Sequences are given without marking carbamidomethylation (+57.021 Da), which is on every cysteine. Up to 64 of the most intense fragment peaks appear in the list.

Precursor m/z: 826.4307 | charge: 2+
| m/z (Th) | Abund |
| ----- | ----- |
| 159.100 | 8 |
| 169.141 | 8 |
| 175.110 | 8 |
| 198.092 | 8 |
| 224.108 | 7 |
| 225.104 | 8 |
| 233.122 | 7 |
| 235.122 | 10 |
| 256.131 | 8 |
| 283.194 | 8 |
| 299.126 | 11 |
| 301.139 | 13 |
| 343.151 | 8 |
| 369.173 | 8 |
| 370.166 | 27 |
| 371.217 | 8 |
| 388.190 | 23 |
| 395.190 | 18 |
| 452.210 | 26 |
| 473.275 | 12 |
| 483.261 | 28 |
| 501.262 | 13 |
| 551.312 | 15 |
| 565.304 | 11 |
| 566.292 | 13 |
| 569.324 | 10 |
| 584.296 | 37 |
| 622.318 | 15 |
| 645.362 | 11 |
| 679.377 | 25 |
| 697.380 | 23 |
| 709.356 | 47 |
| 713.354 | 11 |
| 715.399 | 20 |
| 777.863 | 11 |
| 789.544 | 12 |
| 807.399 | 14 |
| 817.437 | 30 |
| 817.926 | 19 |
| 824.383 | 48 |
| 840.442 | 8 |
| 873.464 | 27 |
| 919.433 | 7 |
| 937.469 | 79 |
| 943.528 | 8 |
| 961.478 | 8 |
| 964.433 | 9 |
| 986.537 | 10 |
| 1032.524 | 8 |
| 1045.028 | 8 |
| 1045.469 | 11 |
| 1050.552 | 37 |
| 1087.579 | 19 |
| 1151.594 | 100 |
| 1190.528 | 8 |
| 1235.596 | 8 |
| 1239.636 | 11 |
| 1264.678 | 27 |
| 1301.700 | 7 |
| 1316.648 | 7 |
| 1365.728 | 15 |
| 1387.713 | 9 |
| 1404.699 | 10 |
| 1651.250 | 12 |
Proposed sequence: ATNTLTLIDSGIGM(ox)TK [firm, 99%]
Mods: oxidation on M14
Calculated monoisotopic mass: 1650.8498 Da
Mass error: -1.8 ppm
Intensity explained: 68%
Backbone bonds with an ion: 12 of 15
Observed mass: 1650.847 Da
Residues whose order the peaks leave open: A1-N3, T15-K16
Marked peaks:
370.166 → b4-H2O
388.190 → b4
395.190 → y3
452.210 → y4
473.275 → a5
483.261 → b5-H2O
501.262 → b5
565.304 → y5
584.296 → b6-H2O
622.318 → y6
645.362 → y7-CH4SO
697.380 → b7-H2O
709.356 → y7
715.399 → b7
817.437 → precursor-H2O++
817.926 → precursor-NH3++
824.383 → y8
873.464 → y9-CH4SO
937.469 → y9
943.528 → b9
1032.524 → y10-H2O
1050.552 → y10
1087.579 → b11
1151.594 → y11
1239.636 → b13-H2O
1264.678 → y12
1365.728 → y13
1404.699 → b14

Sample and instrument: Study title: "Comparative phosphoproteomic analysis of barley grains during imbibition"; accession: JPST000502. Sample details: organism: Hordeum vulgare; strain: Golden Promise; material: embryo; extract: phosphopeptide enrichment (HAMMOC, titania). The protein sample was treated with trypsin for digestion. Data were collected on TripleTOF 5600.